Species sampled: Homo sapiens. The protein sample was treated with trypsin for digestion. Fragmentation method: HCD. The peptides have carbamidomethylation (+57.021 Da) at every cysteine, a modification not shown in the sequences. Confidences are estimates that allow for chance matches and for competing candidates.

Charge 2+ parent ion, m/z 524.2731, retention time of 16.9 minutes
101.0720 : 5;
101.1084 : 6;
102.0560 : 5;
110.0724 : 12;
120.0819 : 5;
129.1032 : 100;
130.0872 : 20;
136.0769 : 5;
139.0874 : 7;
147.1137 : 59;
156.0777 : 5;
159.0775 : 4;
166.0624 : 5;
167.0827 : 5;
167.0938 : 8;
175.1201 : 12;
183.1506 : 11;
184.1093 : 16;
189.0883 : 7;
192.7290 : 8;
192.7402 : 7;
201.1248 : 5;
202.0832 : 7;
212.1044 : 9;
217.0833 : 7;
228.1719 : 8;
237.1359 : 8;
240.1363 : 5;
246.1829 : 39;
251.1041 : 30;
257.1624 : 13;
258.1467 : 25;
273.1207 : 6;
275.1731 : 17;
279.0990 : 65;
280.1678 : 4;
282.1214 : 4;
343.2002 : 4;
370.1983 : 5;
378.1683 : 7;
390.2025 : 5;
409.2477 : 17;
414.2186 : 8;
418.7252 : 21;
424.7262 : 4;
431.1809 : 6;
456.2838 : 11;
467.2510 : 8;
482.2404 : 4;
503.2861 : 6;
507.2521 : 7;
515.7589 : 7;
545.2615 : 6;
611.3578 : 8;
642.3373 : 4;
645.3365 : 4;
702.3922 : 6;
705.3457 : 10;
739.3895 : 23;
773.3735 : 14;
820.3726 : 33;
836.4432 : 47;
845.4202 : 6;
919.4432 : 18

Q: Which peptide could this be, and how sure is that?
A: KVDSDLN[+0.9840]QK
Certainty: firm, 99%
Other contenders: nothing close

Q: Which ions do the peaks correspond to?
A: y1 at 147.1137, y2 at 275.1731, y3 at 390.2025, y4 at 503.2861, y6 at 705.3457, y7 at 820.3726, y8 at 919.4432, b2 at 228.1719, b3 at 343.2002, b5 at 545.2615, b7 at 773.3735, y1-H2O at 129.1032, y1-NH3 at 130.0872, y2-H2O at 257.1624, y2-NH3 at 258.1467, a1 at 101.1084, precursor-NH3++ at 515.7589, internal DSDL at 431.1809, Q immonium at 101.0720

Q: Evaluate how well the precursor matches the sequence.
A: That is an error of +6.9 ppm, since the calculated m/z is 524.2695.

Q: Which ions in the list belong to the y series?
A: y1, y2, y3, y4, y6, y7 and y8.